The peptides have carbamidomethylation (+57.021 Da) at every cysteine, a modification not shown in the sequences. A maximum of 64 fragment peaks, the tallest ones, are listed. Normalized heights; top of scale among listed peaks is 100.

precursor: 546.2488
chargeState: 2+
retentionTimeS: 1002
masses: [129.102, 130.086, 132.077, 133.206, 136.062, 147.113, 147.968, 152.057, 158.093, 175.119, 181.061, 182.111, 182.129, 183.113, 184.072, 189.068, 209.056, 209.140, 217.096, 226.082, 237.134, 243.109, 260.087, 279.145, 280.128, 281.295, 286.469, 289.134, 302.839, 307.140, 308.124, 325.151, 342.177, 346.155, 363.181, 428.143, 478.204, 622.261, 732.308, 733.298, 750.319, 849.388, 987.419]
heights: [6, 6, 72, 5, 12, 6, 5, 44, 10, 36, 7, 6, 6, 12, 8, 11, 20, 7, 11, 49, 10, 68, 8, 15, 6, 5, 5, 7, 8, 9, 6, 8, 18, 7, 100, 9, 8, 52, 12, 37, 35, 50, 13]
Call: NQVQGSDGMR (confidence 0.99)
Modifications: none
Chemical formula: C41H70N16O17S
Calculated mass: 1090.4826 Da
Mass error: +0.4 ppm
Species: Proteus mirabilis
Stretches of unproven order: N1-Q2, G5-S6, G8-M9
Fragment matches: 158.093 y1-NH3+ | 175.119 y1+ | 189.068 internal GM | 226.082 b2-NH3+ | 243.109 b2+ | 260.087 internal GSD | 289.134 y2-NH3+ | 325.151 b3-NH3+ | 342.177 b3+ | 346.155 y3-NH3+ | 363.181 y3+ | 478.204 y4+ | 622.261 y6+ | 732.308 y7-H2O+ | 733.298 y7-NH3+ | 750.319 y7+ | 849.388 y8+

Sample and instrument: Organisms in this study: Candida albicans and Proteus mirabilis HI4320. Sample conditions: strain: HI4320; medium: KBM cell culture medium; treatment: none (unconditioned medium); time: 5 h. The digestion used trypsin. Instrument used: Q Exactive HF.